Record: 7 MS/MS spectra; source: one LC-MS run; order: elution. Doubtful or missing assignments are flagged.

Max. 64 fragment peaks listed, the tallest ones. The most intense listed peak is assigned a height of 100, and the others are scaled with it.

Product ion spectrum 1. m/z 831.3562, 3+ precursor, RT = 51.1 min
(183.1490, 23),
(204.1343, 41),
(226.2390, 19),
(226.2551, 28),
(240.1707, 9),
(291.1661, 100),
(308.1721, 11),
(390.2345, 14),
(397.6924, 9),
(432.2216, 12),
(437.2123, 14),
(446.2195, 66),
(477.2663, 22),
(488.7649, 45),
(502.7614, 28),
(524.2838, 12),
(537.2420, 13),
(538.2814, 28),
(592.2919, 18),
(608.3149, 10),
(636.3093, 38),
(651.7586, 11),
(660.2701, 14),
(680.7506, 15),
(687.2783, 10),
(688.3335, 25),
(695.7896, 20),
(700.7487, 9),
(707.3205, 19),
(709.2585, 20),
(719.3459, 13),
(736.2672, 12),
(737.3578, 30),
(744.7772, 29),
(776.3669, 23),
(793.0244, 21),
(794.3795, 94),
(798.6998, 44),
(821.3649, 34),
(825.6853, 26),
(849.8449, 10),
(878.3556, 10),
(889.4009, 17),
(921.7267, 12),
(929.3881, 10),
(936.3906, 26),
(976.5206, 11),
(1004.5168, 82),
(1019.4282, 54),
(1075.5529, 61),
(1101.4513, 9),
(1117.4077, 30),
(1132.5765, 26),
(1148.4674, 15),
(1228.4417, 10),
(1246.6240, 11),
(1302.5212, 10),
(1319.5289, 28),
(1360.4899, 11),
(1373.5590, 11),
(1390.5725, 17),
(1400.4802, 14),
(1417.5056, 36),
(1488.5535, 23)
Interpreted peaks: 204.13 -> y(2) +GK | 291.17 -> y(3) +S | 390.23 -> y(4) +V | 477.27 -> y(5) +S | 592.29 -> y(6) +D | 707.32 -> y(7) +D | 821.36 -> y(8) +N | 936.39 -> y(9) +D | 1117.41 -> y(10) +T[+79.9663] | 1360.49 -> y(12) +NE | 680.75 -> y(12)++ | 1417.51 -> y(13) +G | 709.26 -> y(13)++ | 1488.55 -> y(14) +A | 744.78 -> y(14)++ | 849.84 -> y(16)++ +PI | 878.36 -> y(17)++ +G | 308.17 -> b(3) +GIH | 537.24 -> b(5) +ND | 636.31 -> b(6) +V | 737.36 -> b(7) +T | 794.38 -> b(8) +G | 397.69 -> b(8)++ | 446.22 -> b(9)++ +P | 1004.52 -> b(10) +I | 502.76 -> b(10)++ | 1075.55 -> b(11) +A | 538.28 -> b(11)++ | 1132.58 -> b(12) +G | 1246.62 -> b(13) +N | 688.33 -> b(14)++ +E | 1101.45 -> b(21)++ | 1019.43 -> y(10)-H3PO4 | 1148.47 -> y(11)-H3PO4 | 1228.44 -> y(11)-H2O | 1319.53 -> y(13)-H3PO4 | 1400.48 -> y(13)-NH3 | 660.27 -> y(13)-H3PO4++ | 700.75 -> y(13)-NH3++ | 1390.57 -> y(14)-H3PO4 | 695.79 -> y(14)-H3PO4++ | 736.27 -> y(14)-NH3++ | 719.35 -> b(7)-H2O | 776.37 -> b(8)-H2O | 437.21 -> b(9)-H2O++ | 608.31 -> a(6) | 976.52 -> a(10) | 798.70 -> parent-H3PO4+++ | 825.69 -> parent-NH3+++
Best hit: GIHNDVTGPIAGNET[+79.9663]DNDDSVSGK
Confidence: firm
PTMs: phosphorylation on T15
Chemical formula: C97H155N30O45P
Order not fixed by the main ion series: G1-H3, N4-D5, G23-K24

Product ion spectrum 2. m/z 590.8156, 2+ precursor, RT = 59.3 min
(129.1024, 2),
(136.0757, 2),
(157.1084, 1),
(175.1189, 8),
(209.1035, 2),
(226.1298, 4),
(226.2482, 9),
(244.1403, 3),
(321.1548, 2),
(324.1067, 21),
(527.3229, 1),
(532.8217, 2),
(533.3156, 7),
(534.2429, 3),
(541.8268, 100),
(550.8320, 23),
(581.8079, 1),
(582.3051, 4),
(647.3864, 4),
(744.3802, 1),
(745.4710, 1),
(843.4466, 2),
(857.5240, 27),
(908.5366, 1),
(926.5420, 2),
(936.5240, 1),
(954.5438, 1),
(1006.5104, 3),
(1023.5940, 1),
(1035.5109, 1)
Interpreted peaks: 175.12 -> y(1) +R | 647.39 -> y(5) | 857.52 -> y(7) +PL | 324.11 -> b(2) +RS[+79.9663] | 534.24 -> b(4) +PL | 744.38 -> b(6) +PL | 843.45 -> b(7) +V | 1006.51 -> b(8) +Y | 157.11 -> y(1)-H2O | 321.15 -> y(2)-NH3 | 926.54 -> y(8)-H3PO4 | 226.13 -> b(2)-H3PO4 | 533.32 -> b(5)-H3PO4 | 745.47 -> b(7)-H3PO4 | 908.54 -> b(8)-H3PO4 | 541.83 -> parent-H3PO4++ | 581.81 -> parent-H2O++ | 582.31 -> parent-NH3++ | 136.08 -> Y immonium
Best hit: RS[+79.9663]PLPLVYR
Confidence: firm
PTMs: phosphorylation on S2
Chemical formula: C51H86N15O15P
Order not fixed by the main ion series: R1-S2, P3-L4, P5-L6

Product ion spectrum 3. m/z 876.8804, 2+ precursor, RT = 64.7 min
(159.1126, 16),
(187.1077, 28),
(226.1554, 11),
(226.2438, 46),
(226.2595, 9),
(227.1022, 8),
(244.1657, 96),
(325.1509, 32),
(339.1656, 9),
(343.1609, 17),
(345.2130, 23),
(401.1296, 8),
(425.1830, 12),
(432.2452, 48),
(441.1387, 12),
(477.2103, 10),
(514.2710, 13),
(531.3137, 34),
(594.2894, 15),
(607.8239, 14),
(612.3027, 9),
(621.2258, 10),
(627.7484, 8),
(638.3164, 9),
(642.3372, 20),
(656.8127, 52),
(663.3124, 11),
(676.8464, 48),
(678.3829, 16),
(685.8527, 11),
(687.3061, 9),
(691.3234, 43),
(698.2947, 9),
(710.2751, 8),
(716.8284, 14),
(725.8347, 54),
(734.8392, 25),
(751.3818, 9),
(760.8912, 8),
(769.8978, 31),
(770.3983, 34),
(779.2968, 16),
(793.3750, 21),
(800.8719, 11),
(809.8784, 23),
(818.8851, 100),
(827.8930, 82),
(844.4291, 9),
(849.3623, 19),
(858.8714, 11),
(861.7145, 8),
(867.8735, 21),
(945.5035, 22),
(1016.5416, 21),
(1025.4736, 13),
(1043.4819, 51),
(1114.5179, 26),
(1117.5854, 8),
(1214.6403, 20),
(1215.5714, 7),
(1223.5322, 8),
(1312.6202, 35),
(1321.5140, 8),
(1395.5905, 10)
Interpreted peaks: 244.17 -> y(2) +PK | 345.21 -> y(3) +T | 432.25 -> y(4) +S | 531.31 -> y(5) +V | 678.38 -> y(6) +F | 1043.48 -> y(9) +S[+79.9663]PT | 1114.52 -> y(10) +A | 1215.57 -> y(11) +T | 1312.62 -> y(12) +P | 656.81 -> y(12)++ | 187.11 -> b(2) +VS | 441.14 -> b(4) +SS[+79.9663] | 710.28 -> b(7) +PTA | 1321.51 -> b(12) | 226.16 -> y(2)-H2O | 945.50 -> y(9)-H3PO4 | 1025.47 -> y(9)-H2O | 1016.54 -> y(10)-H3PO4 | 1117.59 -> y(11)-H3PO4 | 1214.64 -> y(12)-H3PO4 | 607.82 -> y(12)-H3PO4++ | 691.32 -> y(13)-H3PO4++ | 734.84 -> y(14)-H3PO4++ | 343.16 -> b(4)-H3PO4 | 621.23 -> b(6)-H2O | 612.30 -> b(7)-H3PO4 | 779.30 -> b(8)-H3PO4 | 1223.53 -> b(12)-H3PO4 | 159.11 -> a(2) | 827.89 -> parent-H3PO4++ | 867.87 -> parent-H2O++
Best hit: VSSS[+79.9663]PTAS[+79.9663]PTFVSTPK
Confidence: fair
Could also be: VSSS[+79.9663]PTASPT[+79.9663]FVSTPK (speculative)
These differ only in where the modification sits.

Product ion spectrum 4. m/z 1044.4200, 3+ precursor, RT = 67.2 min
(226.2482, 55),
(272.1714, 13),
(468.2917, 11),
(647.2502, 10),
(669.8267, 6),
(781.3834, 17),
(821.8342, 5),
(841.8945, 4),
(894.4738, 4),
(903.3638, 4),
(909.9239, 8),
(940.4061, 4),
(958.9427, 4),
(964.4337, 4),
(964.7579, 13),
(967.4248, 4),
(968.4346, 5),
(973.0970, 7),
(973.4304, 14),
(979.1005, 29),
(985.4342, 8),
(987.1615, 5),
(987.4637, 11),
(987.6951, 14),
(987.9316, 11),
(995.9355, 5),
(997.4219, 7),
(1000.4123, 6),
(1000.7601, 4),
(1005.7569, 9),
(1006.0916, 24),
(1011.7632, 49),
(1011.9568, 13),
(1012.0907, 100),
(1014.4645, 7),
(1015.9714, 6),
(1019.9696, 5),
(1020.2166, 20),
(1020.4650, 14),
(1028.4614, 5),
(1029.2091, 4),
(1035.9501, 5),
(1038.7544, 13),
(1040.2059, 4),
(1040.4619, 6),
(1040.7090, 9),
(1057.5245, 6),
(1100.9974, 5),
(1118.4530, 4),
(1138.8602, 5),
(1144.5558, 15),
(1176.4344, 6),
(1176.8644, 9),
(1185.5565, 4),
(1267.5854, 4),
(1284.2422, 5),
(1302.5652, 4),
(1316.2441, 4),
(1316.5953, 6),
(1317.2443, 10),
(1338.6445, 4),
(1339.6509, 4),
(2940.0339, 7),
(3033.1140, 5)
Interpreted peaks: 781.38 -> y(7) | 894.47 -> y(8) +L | 1057.52 -> y(9) +Y | 1144.56 -> y(10) +S | 1338.64 -> y(12) +GH | 669.83 -> y(12)++ | 909.92 -> y(16)++ | 967.42 -> y(17)++ +D | 958.94 -> y(17)-NH3++ | 1011.76 -> parent-H3PO4+++ | 1038.75 -> parent-NH3+++ | 1012.09 -> parent-H3PO4+++ M+1 | 1339.65 -> y(12) M+1
Best hit: T[+79.9663]NSDREFTS[+79.9663]DHEVDGHSYLPYSSATR
Confidence: speculative
Could also be: T[+79.9663]NS[+79.9663]DREFTSDHEVDGHSYLPYSSATR (speculative); T[+79.9663]NSDREFT[+79.9663]SDHEVDGHSYLPYSSATR (speculative)
These differ only in where the modification sits.

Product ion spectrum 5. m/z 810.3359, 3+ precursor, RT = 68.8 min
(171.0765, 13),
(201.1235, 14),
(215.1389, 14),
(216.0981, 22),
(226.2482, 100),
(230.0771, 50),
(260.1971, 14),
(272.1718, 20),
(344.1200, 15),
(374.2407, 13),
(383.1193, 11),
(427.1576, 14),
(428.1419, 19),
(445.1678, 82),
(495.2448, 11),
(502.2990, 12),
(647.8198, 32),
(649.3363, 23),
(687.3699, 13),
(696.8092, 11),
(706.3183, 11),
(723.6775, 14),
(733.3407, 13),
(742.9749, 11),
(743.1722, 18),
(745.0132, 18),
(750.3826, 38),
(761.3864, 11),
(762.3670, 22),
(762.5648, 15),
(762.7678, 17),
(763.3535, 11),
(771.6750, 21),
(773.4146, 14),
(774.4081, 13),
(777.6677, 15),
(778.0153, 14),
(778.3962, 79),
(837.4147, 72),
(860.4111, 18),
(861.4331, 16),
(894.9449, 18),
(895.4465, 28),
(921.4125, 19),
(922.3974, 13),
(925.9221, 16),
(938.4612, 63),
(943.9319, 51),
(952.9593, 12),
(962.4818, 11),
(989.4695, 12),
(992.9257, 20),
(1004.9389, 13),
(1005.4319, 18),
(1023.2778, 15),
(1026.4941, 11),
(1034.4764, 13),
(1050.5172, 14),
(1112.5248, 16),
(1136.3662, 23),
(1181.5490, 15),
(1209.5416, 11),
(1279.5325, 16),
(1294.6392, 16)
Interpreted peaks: 260.20 -> y(2) +LK | 374.24 -> y(3) +N | 502.30 -> y(4) +Q | 649.34 -> y(5) +M[+15.9949] | 750.38 -> y(6) +T | 837.41 -> y(7) +S | 938.46 -> y(8) +T | 1112.52 -> y(10) +SS | 1279.53 -> y(11) +S[+79.9663] | 696.81 -> y(12)++ +I | 992.93 -> y(17)++ | 230.08 -> b(2) +DN | 344.12 -> b(3) +N | 445.17 -> b(4) +T | 773.41 -> y(7)-CH4SO | 1181.55 -> y(11)-H3PO4 | 1294.64 -> y(12)-H3PO4 | 647.82 -> y(12)-H3PO4++ | 943.93 -> y(17)-H3PO4++ | 427.16 -> b(4)-H2O | 428.14 -> b(4)-NH3 | 216.10 -> int NT | 706.32 -> int PSQS[+79.9663]II
Best hit: DNNTPSQS[+79.9663]IIS[+79.9663]SSTSTM[+15.9949]QNLK
Confidence: fair
Could also be: DNNTPS[+79.9663]QSIIS[+79.9663]SSTSTM[+15.9949]QNLK (speculative)
These differ only in where the modification sits.

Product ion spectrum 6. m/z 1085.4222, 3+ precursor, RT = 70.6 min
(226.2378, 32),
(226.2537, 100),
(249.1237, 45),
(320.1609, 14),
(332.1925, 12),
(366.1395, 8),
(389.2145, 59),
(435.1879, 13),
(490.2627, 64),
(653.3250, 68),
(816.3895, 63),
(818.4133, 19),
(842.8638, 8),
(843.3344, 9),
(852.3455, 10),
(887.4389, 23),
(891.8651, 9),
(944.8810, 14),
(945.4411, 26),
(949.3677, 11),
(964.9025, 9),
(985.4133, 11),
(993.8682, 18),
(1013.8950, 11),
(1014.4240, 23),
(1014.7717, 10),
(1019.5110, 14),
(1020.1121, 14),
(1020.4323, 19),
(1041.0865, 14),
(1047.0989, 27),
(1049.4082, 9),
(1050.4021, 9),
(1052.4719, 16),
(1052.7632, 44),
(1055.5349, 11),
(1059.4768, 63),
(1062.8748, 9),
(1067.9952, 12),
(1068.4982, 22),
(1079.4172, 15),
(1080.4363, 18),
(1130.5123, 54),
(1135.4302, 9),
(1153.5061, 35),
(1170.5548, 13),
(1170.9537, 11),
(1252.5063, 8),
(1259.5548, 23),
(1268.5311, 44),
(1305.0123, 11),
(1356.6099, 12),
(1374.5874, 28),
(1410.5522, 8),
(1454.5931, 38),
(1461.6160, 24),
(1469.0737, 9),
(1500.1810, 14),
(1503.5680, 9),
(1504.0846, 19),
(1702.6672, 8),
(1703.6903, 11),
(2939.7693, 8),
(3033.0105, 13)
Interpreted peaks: 332.19 -> y(3) +GQK | 389.21 -> y(4) +G | 490.26 -> y(5) +T | 653.33 -> y(6) +Y | 816.39 -> y(7) +Y | 945.44 -> y(8) +E | 1059.48 -> y(9) +N | 1130.51 -> y(10) +A | 1259.55 -> y(11) +E | 1374.59 -> y(12) +D | 1461.62 -> y(13) +S | 993.87 -> y(18)++ | 1135.43 -> y(21)++ +PAD | 1410.55 -> y(25)++ | 1503.57 -> y(27)++ +AD | 249.12 -> b(2) +TF | 320.16 -> b(3) +A | 435.19 -> b(4) +D | 818.41 -> b(7) +LNR | 985.41 -> b(8) +S[+79.9663] | 1153.51 -> b(10) +PA | 1268.53 -> b(11) +D | 1454.59 -> b(13) +GE | 1062.87 -> b(19)++ | 944.88 -> y(18)-H3PO4++ | 1305.01 -> y(24)-H3PO4++ | 887.44 -> b(8)-H3PO4 | 1055.53 -> b(10)-H3PO4 | 1170.55 -> b(11)-H3PO4 | 1356.61 -> b(13)-H3PO4 | 949.37 -> b(18)-H3PO4++ | 1013.90 -> b(19)-H3PO4++ | 1049.41 -> b(20)-H3PO4++ | 1170.95 -> b(22)-H3PO4++ | 1052.76 -> parent-H3PO4+++ | 1079.42 -> parent-H2O+++
Best hit: TFADLNRS[+79.9663]PADGEGS[+79.9663]DSDEANEYYTGGQK
Confidence: good
Could also be: TFADLNRS[+79.9663]PADGEGSDS[+79.9663]DEANEYYTGGQK (speculative)
These differ only in where the modification sits.
PTMs: phosphorylation on S8 and phosphorylation on S15
Chemical formula: C128H190N36O60P2
Order not fixed by the main ion series: T1-F2, L5-R7, P9-A10, G12-E13, G14-D16, G27-K29

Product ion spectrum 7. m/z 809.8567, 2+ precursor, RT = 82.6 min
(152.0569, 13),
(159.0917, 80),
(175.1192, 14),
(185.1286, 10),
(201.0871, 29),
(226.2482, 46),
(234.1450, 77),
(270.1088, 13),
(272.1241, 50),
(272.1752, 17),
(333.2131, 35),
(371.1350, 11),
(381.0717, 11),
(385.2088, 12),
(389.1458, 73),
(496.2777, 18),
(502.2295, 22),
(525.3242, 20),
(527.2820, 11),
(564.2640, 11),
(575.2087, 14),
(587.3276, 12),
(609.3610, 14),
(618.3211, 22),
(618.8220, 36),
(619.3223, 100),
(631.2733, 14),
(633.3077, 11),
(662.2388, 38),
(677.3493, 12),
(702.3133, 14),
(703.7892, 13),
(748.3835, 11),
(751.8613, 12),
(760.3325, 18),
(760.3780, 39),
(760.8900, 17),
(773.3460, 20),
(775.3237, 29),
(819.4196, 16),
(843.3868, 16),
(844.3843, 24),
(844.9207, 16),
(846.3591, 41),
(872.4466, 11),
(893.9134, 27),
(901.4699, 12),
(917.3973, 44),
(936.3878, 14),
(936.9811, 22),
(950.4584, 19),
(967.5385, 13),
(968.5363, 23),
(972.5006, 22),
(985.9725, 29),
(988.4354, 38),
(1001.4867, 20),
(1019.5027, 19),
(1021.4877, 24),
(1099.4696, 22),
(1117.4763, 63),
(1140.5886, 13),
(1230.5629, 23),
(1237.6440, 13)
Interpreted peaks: 234.15 -> y(2) +SK | 575.21 -> y(5) +SSS[+79.9663] | 662.24 -> y(6) +S | 775.32 -> y(7) +L | 846.36 -> y(8) +A | 917.40 -> y(9) +A | 988.44 -> y(10) +A | 1117.48 -> y(11) +E | 1230.56 -> y(12) +I | 389.15 -> b(3) +SDW | 502.23 -> b(4) +I | 631.27 -> b(5) +E | 702.31 -> b(6) +A | 773.35 -> b(7) +A | 844.38 -> b(8) +A | 564.26 -> y(6)-H3PO4 | 677.35 -> y(7)-H3PO4 | 748.38 -> y(8)-H3PO4 | 819.42 -> y(9)-H3PO4 | 1019.50 -> y(11)-H3PO4 | 1099.47 -> y(11)-H2O | 371.14 -> b(3)-H2O | 185.13 -> int AL | 201.09 -> int EA | 272.12 -> int EAA | 385.21 -> int IEAA | 159.09 -> W immonium
Best hit: SDWIEAAALSSSS[+79.9663]SK
Confidence: fair
Could also be: SDWIEAAALSSSSS[+79.9663]K (speculative); SDWIEAAALSSS[+79.9663]SSK (speculative); SDWIEAAALSS[+79.9663]SSSK (speculative)
These differ only in where the modification sits.

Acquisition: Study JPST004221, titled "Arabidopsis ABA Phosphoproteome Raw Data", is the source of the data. The sample analysed here came from Arabidopsis thaliana. Conditions of this sample: strain: Col-0; genotype: wild type; material: root; treatment: abscisic acid (ABA); dose: 50 µM; time: 0 min; extract: phosphopeptide enrichment (HAMMOC). Peptides were generated by digestion with trypsin. Run on Q Exactive, fragmented with HCD.